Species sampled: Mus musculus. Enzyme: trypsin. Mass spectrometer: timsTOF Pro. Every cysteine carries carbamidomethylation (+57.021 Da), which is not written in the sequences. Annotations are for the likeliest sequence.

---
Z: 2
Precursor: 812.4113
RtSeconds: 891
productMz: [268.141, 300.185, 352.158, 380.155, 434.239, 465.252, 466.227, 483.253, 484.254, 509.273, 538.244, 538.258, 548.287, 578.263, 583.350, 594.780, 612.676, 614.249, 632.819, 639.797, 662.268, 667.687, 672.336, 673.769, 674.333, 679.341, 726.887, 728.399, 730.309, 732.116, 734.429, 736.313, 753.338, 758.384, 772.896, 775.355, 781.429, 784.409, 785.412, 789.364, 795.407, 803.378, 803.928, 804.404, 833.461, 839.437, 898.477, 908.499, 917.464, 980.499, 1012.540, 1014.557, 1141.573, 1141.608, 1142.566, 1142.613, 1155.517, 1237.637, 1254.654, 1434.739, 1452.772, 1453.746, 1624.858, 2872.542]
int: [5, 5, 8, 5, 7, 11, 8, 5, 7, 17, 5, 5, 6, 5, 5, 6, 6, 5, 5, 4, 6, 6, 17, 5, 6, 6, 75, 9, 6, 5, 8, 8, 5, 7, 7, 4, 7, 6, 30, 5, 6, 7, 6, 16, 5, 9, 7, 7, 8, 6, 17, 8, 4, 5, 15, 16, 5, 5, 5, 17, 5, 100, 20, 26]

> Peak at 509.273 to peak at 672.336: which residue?
Gap: 163.063 | Match: tyrosine (Y) | Residue mass: 163.063

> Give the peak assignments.
726.887 → y(12)++
785.412 → y(6)
509.273 → y(4)
1012.540 → y(8)
672.336 → y(5)
1434.739 → y(12)-H2O
465.252 → b(5)-H2O
839.437 → b(8)
466.227 → b(5)-NH3
352.158 → b(4)-H2O
1452.772 → y(12)
1237.637 → y(10)-NH3
1254.654 → y(10)
483.253 → b(5)
1141.573 → y(9)

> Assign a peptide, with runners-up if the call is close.
GNPTLENLLYFSQK
Conf.: 99%